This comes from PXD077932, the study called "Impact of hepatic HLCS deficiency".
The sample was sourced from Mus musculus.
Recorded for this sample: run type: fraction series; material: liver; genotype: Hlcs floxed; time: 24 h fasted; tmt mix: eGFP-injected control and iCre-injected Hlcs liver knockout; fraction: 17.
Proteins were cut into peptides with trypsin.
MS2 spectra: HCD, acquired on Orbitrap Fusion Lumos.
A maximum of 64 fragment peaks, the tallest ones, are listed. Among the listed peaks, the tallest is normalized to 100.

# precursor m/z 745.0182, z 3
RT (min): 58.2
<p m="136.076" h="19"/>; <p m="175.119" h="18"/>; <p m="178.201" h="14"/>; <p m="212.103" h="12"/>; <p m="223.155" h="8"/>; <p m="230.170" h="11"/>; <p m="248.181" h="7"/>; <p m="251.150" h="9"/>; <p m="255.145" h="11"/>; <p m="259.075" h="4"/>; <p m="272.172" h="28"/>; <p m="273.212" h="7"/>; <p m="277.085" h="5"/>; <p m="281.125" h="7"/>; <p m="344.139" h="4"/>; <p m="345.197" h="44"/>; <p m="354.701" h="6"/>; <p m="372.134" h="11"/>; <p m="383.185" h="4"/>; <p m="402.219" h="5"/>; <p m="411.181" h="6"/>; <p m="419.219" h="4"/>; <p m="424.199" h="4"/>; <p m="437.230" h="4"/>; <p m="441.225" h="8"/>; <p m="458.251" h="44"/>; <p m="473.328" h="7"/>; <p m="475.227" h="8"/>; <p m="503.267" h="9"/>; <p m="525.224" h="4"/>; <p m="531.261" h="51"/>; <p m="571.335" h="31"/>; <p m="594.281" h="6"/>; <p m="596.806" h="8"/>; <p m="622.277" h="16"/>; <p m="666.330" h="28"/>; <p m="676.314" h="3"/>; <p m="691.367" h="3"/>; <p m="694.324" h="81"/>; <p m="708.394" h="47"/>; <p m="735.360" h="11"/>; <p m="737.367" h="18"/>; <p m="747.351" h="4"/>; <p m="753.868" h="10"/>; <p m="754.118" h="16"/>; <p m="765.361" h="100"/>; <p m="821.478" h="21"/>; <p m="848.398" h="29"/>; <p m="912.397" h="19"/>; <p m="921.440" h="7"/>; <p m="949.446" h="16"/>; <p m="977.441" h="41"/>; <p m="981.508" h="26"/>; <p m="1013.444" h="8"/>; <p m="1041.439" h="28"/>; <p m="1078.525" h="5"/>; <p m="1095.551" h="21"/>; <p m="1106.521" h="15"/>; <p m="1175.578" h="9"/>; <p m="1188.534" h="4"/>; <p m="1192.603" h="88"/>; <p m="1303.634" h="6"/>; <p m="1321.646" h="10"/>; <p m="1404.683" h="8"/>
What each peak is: y1 = 175.12 | y2 = 272.17 | y3 = 458.25 | y4 = 571.34 | y5 = 708.39 | y5(2+) = 354.70 | y6 = 821.48 | y7 = 981.51 | y8 = 1095.55 | y9 = 1192.60 | y9(2+) = 596.81 | y10 = 1321.65 | b1 = 345.20 | b2 = 402.22 | b3 = 531.26 | b4 = 694.32 | b5 = 765.36 | b6 = 912.40 | b7 = 1041.44 | y2-NH3 = 255.15 | y3-NH3 = 441.23 | y5-NH3 = 691.37 | y8-NH3 = 1078.53 | y9-NH3 = 1175.58 | y10-H2O = 1303.63 | y11-CH4SO = 1404.68 | b4-H2O = 676.31 | b5-H2O = 747.35 | b6-CH4SO = 848.40 | b7-CH4SO = 977.44 | b9-CH4SO = 1188.53 | a3 = 503.27 | a4 = 666.33 | a5 = 737.37 | a7 = 1013.44 | internal PN = 212.10 | internal LH-CO = 223.16 | internal LH = 251.15 | internal M(+15.99)E-H2O = 259.08 | internal M(+15.99)E = 277.09 | internal PNC(+57.02) = 372.13 | internal C(+57.02)LH = 411.18 | internal HIW = 437.23 | internal NC(+57.02)LH = 525.22 | internal PNC(+57.02)LH = 622.28 | internal PNC(+57.02)LHI = 735.36 | Y immonium = 136.08 | intact tag = 230.17
Possible peptides: {"(+229.16)-N(+0.98)GEYAM(+15.99)EPNC(+57.02)LHIWPR": 0.99}
Precursor mass error: +1.5 ppm
Intensity explained: 88%
Bond coverage: 15 of 15
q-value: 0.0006
Protein: Kynurenine 3-monooxygenase (Kmo, Q91WN4)
Precursor neutral mass: 2232.033 Da